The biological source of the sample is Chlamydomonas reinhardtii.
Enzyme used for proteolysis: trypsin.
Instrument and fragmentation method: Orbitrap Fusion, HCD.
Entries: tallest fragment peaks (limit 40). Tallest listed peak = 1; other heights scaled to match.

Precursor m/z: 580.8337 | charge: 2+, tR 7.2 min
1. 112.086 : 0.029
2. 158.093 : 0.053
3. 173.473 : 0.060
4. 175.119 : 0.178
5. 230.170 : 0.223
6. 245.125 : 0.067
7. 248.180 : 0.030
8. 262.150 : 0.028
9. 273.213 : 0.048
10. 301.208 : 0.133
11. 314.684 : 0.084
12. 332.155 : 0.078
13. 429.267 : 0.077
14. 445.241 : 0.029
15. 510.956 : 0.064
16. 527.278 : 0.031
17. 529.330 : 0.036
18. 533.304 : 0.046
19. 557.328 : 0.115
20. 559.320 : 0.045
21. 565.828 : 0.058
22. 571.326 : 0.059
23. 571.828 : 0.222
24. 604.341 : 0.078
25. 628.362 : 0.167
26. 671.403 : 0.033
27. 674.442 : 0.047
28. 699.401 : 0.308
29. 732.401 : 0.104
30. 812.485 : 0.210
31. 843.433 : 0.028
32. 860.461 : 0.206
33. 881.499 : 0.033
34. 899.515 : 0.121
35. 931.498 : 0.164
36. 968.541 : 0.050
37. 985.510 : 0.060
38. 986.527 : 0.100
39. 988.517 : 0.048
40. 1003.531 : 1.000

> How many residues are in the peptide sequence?
Its length is 9 residues.

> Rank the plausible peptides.
(tmt)-AQQAALSSR
Chance of being right: 99%

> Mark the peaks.
112.086 -> Imm-R-NH3, 158.093 -> y1-NH3, 175.119 -> y1, 230.170 -> whole tag, 245.125 -> y2-NH3, 262.150 -> y2, 273.213 -> a1, 301.208 -> b1, 332.155 -> y3-NH3, 429.267 -> b2, 445.241 -> y4-NH3, 529.330 -> a3, 533.304 -> y5, 557.328 -> b3, 571.828 -> precursor-H2O++, 604.341 -> y6, 628.362 -> b4, 671.403 -> a5, 699.401 -> b5, 732.401 -> y7, 812.485 -> b6, 843.433 -> y8-NH3, 860.461 -> y8, 881.499 -> b7-H2O, 899.515 -> b7, 968.541 -> b8-H2O

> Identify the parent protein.
Cation-transporting P-type ATPase N-terminal domain-containing protein (CHLRE_09g410100v5, A0A2K3DFJ0), residues 611 to 619; the same sequence is also encoded elsewhere (other genes: 1).

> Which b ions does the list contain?
b1, b2, b3, b4, b5, b6 and b7.